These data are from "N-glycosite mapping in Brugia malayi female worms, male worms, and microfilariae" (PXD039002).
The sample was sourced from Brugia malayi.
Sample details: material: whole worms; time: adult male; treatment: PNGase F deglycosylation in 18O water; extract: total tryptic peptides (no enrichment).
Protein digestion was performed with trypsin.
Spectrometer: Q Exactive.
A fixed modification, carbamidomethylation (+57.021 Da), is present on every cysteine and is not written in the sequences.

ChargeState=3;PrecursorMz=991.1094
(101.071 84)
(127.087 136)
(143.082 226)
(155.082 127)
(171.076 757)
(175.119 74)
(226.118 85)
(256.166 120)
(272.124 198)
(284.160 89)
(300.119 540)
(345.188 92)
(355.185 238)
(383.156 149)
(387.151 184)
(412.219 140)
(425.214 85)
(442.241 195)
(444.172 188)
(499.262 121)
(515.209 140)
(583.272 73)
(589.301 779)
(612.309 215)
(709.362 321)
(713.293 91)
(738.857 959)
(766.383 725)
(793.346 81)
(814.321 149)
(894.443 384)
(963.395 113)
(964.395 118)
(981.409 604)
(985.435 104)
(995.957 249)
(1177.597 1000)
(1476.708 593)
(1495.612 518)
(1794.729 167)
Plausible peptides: {"GPQGPP[Oxidation]GDAGMP[Oxidation]GTDGAP[Oxidation]GEP[Oxidation]GIQGPP[Oxidation]GPP[Oxidation]GR": "35%", "another sequence or form": "65%"}
Observed mass: 2970.306 Da
Peak identities: 101.071: imm Q; 127.087: a2; 143.082: internal P[Oxidation]G-CO; 155.082: b2; 171.076: internal P[Oxidation]G; 175.119: y1; 226.118: internal PQ; 272.124: internal P[Oxidation]GT; 284.160: internal P[Oxidation]GI; 300.119: internal P[Oxidation]GE; 345.188: y3; 355.185: y7++; 383.156: internal PP[Oxidation]GD; 387.151: internal P[Oxidation]GTD; 412.219: internal P[Oxidation]GIQ; 425.214: y4-NH3; 442.241: y4; 444.172: internal P[Oxidation]GTDG; 499.262: y5; 515.209: internal P[Oxidation]GTDGA; 583.272: internal P[Oxidation]GEP[Oxidation]GI; 589.301: y12++; 612.309: y6; 709.362: y7; 738.857: y15++; 766.383: y8; 793.346: b9; 894.443: y9; 963.395: b11-H2O; 964.395: b11-H2O 13C; 981.409: b11; 985.435: precursor-NH3+++; 995.957: y21++; 1177.597: y12; 1476.708: y15; 1495.612: b17; 1794.729: b20